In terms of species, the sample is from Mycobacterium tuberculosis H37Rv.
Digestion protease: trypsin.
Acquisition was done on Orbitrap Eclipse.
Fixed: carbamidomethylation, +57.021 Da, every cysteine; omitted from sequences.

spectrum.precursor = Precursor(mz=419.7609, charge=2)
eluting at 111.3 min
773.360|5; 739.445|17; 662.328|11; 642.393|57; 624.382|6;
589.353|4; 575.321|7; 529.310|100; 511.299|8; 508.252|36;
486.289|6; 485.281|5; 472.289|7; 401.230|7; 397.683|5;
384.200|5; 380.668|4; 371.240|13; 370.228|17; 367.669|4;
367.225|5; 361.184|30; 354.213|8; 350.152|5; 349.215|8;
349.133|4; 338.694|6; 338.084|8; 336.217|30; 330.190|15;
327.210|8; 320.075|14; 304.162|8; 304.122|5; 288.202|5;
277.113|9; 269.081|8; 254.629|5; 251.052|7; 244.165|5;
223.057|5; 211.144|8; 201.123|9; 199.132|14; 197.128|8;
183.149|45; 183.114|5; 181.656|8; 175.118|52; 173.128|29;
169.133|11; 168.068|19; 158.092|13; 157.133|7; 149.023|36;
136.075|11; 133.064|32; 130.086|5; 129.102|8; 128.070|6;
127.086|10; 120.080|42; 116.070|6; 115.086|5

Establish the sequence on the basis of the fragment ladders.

The precursor appears at m/z 419.7609 with charge 2+; its neutral mass is 837.507 Da.

y series, reading in from the C-terminus, initial value water plus a proton (19.018):
y1 175.118: +156.100 = R
y3 371.240: +196.122 = a gap, perhaps P + V
y4 472.289: +101.049 = T
y5 529.310: +57.021 = G
y6 642.393: +113.083 = L/I
y7 739.445: +97.052 = P
Difference between MH+ and the last y ion: 99.07 = V

These singly charged ions give only part of the sequence: VPLGT<196.122>R. Leu and Ile weigh the same, so both are written L.

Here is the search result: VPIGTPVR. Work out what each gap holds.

PV weighs 196.121, for the gap of 196.122.
The whole peptide comes to 837.507 Da, against 837.507 measured.

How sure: 99%
Fragment matches: {"158.092": "y1-NH3", "169.133": "a2", "175.118": "y1", "197.128": "b2", "354.213": "y3-NH3", "370.228": "y7²⁺", "371.240": "y3", "472.289": "y4", "511.299": "y5-H2O", "529.310": "y5", "624.382": "y6-H2O", "642.393": "y6", "739.445": "y7"}